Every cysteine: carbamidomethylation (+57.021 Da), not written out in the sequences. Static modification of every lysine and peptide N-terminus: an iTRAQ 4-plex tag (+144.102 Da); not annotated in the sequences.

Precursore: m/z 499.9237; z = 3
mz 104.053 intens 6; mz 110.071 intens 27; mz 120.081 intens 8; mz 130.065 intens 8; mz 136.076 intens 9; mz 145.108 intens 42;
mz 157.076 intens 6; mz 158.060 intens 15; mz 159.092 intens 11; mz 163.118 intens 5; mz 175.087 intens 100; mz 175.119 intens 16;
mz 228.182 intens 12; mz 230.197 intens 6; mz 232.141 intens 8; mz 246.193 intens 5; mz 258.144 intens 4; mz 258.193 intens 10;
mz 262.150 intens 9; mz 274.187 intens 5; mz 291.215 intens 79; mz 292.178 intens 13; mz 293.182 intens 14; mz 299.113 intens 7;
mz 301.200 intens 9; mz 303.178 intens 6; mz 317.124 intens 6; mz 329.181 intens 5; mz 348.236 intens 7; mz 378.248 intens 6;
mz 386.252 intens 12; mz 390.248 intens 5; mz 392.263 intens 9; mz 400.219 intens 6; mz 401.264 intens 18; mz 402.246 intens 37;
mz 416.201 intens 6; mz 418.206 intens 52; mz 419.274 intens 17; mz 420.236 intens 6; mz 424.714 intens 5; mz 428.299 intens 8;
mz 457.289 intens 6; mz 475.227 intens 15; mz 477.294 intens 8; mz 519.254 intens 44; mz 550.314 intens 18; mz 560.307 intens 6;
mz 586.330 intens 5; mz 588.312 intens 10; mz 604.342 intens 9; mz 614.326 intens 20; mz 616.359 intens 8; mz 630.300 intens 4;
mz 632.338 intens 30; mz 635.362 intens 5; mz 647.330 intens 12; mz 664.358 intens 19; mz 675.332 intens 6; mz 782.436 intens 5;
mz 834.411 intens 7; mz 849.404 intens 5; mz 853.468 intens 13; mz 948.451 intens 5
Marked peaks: 291.215 = y1 +K, 419.274 = y2 +Q, 550.314 = y3 +M, 664.358 = y4 +N, 232.141 = b1 +S, 303.178 = b2 +A, 418.206 = b3 +D, 519.254 = b4 +T, 632.338 = b5 +L, 834.411 = b6 +W(+15.99), 948.451 = b7 +N, 274.187 = y1-NH3, 401.264 = y2-H2O, 402.246 = y2-NH3, 647.330 = y4-NH3, 849.404 = y5-NH3, 614.326 = b5-H2O, 604.342 = a5, 317.124 = internal-W(+15.99)N, 104.053 = immonium M, 159.092 = immonium W, 145.108 = intact tag
ID: SADTLW(+15.99)NMQK
Estimated probability: 0.90
Mods: oxidation on W6
Molecular formula: C59[13C]6H104N16[15N]2O20S
Mass error: -3.0 ppm
Backbone bonds with an ion: 9 of 9
Order not shown by the fragments: none

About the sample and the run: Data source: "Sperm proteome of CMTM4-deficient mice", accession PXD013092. Organism(s): Mus musculus. Sample details: material: sperm; itraq mix: Cmtm4 knockout and wild type. The peptides result from digestion with trypsin. Spectra from Q Exactive.